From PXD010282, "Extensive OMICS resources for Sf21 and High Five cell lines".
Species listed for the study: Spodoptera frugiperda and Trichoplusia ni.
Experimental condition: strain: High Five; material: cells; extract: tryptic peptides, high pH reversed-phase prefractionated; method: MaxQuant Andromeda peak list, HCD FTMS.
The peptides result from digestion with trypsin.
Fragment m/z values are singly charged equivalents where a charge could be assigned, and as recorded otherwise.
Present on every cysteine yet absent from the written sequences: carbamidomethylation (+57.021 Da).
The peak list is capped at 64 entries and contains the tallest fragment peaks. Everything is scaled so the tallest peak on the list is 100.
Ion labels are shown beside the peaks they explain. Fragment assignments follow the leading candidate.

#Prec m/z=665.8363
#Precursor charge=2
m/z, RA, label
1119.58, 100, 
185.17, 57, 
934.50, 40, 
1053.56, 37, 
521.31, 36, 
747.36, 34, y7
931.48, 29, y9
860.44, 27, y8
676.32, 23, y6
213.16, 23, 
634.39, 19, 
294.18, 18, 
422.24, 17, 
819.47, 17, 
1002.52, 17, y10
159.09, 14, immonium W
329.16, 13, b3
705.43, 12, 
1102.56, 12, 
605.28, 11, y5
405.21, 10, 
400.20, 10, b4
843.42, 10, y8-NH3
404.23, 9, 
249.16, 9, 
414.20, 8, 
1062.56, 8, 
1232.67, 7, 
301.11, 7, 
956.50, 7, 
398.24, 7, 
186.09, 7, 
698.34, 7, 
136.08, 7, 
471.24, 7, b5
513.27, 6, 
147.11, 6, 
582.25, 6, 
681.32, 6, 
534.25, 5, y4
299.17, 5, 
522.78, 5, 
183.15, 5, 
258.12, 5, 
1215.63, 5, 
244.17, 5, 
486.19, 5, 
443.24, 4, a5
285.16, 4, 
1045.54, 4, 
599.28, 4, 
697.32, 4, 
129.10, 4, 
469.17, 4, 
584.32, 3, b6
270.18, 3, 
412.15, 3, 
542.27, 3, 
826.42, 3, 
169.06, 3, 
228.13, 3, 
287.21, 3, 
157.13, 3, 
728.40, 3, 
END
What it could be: {"AAWAALAAACQAR": "99%"}
Mods: only the fixed ones
Molecular formula: C57H91N19O16S
Precursor mass error: -2.4 ppm
Explained intensity: 26%
Backbone bonds with an ion: 7 of 12
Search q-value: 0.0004
Protein match: Spectrin beta chain (LOC113495669, A0A7E5VQ84)
Position in protein: 1891-1903
Neutral mass: 1329.658 Da
Residues the ladder does not order: A1-W3, C10-R13